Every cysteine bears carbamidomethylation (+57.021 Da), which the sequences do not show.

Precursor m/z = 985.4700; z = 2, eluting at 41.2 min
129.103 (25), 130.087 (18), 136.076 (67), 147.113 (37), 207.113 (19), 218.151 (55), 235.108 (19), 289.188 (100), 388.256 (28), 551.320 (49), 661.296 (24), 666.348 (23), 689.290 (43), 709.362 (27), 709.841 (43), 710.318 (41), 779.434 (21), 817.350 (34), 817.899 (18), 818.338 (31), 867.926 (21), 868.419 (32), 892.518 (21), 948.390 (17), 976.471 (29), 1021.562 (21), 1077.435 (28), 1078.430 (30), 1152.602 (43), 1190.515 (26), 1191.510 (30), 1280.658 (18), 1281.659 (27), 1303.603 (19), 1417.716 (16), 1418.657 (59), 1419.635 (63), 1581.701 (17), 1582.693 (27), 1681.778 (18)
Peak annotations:
- 129.103: y1-H2O
- 130.087: y1-NH3
- 136.076: imm Y
- 147.113: y1
- 207.113: a2
- 218.151: y2
- 235.108: b2
- 289.188: y3
- 388.256: y4
- 551.320: y5
- 661.296: a6
- 666.348: y6
- 689.290: b6
- 709.362: y12 2+
- 779.434: y7
- 817.350: b7
- 867.926: y15 2+
- 892.518: y8
- 948.390: b8
- 1021.562: y9
- 1077.435: b9
- 1078.430: b9 isotope
- 1152.602: y10
- 1190.515: b10
- 1191.510: b10 isotope
- 1280.658: y11
- 1281.659: y11 isotope
- 1303.603: b11
- 1417.716: y12
- 1581.701: b13
- 1582.693: b13 isotope
Ranked matches:
1) AYTSEHQMELLDYVAAK picked at isotope +1 | 90%
Species: Homo sapiens

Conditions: The analysed material came from Homo sapiens. Protein digestion was performed with trypsin. Fragmentation type: HCD.